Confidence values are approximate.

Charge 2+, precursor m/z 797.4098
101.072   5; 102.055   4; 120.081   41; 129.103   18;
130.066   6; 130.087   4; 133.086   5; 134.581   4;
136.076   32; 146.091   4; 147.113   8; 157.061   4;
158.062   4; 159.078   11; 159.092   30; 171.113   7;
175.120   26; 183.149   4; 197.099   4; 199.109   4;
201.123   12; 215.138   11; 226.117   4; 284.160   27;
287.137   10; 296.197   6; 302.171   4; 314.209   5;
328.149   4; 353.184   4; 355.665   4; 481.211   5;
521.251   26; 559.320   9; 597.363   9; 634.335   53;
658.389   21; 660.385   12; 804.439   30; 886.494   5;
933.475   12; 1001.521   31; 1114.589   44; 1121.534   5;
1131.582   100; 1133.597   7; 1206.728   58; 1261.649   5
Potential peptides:
  TGSSFLDDIAAVLER	0.90
Formula: C69H112N18O25
Calculated mass: 1592.8046 Da
Mass error: +0.3 ppm
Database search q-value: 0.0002
Observed mass: 1592.805 Da
Order not fixed by the main ion series: T1-G2, S3-F5, D8-I9, A10-E14
Annotated peaks: y1 (175.12), y6 (658.39), y8 (886.49), y9 (1001.52), y10 (1114.59), b2 (159.08), y2-NH3 (287.14), immonium E (102.06), immonium F (120.08)

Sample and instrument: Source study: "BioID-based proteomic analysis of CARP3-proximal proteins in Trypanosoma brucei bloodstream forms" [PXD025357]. Sample organism: Trypanosoma brucei. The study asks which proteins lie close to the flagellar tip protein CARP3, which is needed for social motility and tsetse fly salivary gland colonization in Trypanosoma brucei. Experimental condition: material: cells; time: bloodstream form. The digest was prepared with trypsin. Which instrument? Q Exactive. Processing: isotope clusters collapsed and converted to charge 1; other peaks left as measured.